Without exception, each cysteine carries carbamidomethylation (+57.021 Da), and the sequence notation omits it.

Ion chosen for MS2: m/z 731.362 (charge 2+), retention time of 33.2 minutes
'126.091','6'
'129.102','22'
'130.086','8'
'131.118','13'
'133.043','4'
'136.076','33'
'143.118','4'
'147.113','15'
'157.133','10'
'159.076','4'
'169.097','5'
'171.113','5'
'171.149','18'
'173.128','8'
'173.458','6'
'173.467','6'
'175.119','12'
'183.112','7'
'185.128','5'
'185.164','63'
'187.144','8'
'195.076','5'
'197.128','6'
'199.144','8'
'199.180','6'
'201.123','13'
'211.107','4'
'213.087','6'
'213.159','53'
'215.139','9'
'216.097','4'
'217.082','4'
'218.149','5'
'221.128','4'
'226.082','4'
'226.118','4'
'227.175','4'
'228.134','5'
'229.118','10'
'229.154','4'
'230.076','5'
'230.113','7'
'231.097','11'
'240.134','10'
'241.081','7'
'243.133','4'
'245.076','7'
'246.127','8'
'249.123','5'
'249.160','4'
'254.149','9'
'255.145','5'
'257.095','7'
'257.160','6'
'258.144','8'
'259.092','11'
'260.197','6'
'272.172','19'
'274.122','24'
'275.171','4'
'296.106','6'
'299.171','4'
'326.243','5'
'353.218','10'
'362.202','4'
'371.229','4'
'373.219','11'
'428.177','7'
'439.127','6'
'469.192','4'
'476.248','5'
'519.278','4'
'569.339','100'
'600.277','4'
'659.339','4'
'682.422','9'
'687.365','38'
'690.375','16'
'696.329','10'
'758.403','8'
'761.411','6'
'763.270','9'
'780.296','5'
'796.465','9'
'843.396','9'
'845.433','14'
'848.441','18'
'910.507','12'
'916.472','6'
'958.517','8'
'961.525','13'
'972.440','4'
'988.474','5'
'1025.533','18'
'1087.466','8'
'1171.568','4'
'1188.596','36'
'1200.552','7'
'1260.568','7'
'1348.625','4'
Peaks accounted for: 175.119 -> y1, 272.172 -> y2, 373.219 -> y3, 569.339 -> y5, 682.422 -> y6, 796.465 -> y7, 910.507 -> y8, 1025.533 -> y9, 1188.596 -> y10, 1348.625 -> y11, 274.122 -> b2, 780.296 -> b6, 255.145 -> y2-17, 1171.568 -> y10-17, 763.270 -> b6-17, 246.127 -> a2, 439.127 -> internal CYD, 133.043 -> C(cam) immonium, 136.076 -> Y immonium
Assignment: ICYDNNIPVTPR
P(correct): 0.99
Chemical formula: C63H100N18O20S | Explained intensity: 31% | Measured neutral mass: 1460.709 Da | Order not fixed by the main ion series: P8-V9

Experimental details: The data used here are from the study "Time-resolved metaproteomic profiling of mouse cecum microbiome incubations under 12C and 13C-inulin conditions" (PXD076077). The peptides result from digestion with trypsin. Tandem mass spectra were obtained on Orbitrap Fusion by means of HCD fragmentation.